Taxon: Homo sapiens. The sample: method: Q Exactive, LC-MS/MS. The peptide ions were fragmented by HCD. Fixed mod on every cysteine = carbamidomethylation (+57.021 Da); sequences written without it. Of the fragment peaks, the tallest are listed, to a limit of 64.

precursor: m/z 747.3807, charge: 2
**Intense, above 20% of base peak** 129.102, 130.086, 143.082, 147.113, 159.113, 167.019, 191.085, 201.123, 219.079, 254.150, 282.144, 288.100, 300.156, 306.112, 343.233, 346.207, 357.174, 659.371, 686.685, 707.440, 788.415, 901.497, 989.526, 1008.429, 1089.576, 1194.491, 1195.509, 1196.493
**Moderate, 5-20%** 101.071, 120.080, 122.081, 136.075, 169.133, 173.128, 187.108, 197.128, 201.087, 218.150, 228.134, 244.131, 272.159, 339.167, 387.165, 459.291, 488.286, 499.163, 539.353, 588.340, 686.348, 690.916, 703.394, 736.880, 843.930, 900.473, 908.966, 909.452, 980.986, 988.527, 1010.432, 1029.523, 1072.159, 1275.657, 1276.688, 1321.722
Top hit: SMSVTSLEAELQAK, 0.99
Modifications: none
Precursor error: +1.7 ppm
Taxon: Homo sapiens
Precursor neutral mass: 1492.747 Da
Fragment ions: 101.071 is immonium Q | 129.102 is y1-18 | 130.086 is y1-17 | 147.113 is y1 | 191.085 is a2 | 201.123 is y2-17 | 218.150 is y2 | 219.079 is b2 | 288.100 is b3-18 | 306.112 is b3 | 346.207 is y3 | 387.165 is b4-18 | 459.291 is y4 | 588.340 is y5 | 659.371 is y6 | 788.415 is y7 | 901.497 is y8 | 988.527 is y9 | 1089.576 is y10